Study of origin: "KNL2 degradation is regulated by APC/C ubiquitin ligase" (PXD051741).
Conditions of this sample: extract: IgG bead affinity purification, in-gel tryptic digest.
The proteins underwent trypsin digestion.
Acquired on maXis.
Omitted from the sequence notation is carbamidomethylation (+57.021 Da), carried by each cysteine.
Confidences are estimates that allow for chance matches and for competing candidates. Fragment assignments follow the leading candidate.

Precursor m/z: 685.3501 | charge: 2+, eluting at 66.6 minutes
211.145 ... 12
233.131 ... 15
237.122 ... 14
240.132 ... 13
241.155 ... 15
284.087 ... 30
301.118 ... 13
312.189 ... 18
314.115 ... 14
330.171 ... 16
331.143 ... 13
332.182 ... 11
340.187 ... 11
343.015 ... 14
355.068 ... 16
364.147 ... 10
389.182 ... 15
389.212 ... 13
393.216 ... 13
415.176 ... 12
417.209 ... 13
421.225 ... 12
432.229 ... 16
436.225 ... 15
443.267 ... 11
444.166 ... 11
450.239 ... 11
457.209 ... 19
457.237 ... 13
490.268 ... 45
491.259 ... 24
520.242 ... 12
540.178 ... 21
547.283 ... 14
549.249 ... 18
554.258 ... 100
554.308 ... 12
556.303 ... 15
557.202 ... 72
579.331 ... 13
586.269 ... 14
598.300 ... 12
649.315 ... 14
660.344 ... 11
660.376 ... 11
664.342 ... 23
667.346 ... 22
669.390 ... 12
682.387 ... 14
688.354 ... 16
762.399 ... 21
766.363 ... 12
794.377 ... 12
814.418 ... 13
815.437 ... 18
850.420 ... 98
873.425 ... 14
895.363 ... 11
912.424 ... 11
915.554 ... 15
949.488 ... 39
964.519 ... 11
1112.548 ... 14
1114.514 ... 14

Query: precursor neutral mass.
1368.686 Da. Working: subtract the proton mass 1.00728 from the m/z, then multiply by 2.

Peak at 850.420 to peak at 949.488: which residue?
The distance between the peaks is 99.068, which fits the residue mass of valine (V), 99.068.

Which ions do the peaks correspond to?
240.132 (b3-H2O) | 436.225 (y3) | 664.342 (y5) | 688.354 (b6-H2O) | 850.420 (y6) | 949.488 (y7) | 1112.548 (y8)

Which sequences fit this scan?
GSLYVWDLFNR
Certainty: firm
Other candidates: nothing close

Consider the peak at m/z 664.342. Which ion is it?
The peak at m/z 664.342 is the ion y5, which here means the last 5 residues (DLFNR), charge 1+.

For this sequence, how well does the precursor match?
The calculated value is m/z 685.3486, and the resulting error is +2.2 ppm.